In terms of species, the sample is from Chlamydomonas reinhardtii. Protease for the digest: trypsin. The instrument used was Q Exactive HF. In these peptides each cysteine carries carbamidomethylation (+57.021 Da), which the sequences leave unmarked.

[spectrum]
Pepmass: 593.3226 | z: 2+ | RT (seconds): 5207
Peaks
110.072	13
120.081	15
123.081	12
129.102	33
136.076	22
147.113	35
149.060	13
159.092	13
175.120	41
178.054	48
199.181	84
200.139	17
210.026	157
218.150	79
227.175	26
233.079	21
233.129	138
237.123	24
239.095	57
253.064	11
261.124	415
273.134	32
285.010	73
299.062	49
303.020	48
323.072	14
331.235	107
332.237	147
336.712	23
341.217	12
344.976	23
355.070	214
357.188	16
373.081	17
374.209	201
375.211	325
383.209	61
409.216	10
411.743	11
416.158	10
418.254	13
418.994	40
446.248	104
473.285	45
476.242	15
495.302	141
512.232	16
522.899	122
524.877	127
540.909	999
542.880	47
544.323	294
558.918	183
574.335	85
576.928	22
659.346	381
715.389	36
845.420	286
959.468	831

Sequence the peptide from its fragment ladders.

Precursor m/z = 593.3226, charge = 2+, neutral mass = 1184.631 Da.

y-ion ladder, read starting at the C-terminus, from H2O plus a proton (19.018):
y1 175.120: +156.102 = R
y3 374.209: +199.089 = a gap that may be A + Q (this step gives no order)
y4 473.285: +99.076 = V
y5 544.323: +71.038 = A
y6 659.346: +115.023 = D
y7 845.420: +186.074 = W
y8 959.468: +114.048 = N
How far from the last y ion to MH+? 226.17 = a gap consistent with L/I + L/I

b series, read from the N-terminus, starting from a proton (1.007):
b2 227.175: +226.168 = a gap consistent with L/I + L/I
b3 341.217: +114.042 = N

So far the sequence reads <226.168>NWDAV<199.089>R, with masses in place of the unread parts.

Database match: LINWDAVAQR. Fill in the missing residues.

The gap of 226.168 is LI, calculated 226.168.
The gap of 199.089 is AQ, calculated 199.096.
The peptide's calculated mass is 1184.630 Da.

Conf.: 0.99
Marked peaks:
175.120,y1
374.209,y3
473.285,y4
544.323,y5
659.346,y6
845.420,y7
959.468,y8
227.175,b2
341.217,b3
357.188,y3-17
199.181,a2
416.158,int. NWD
159.092,immonium W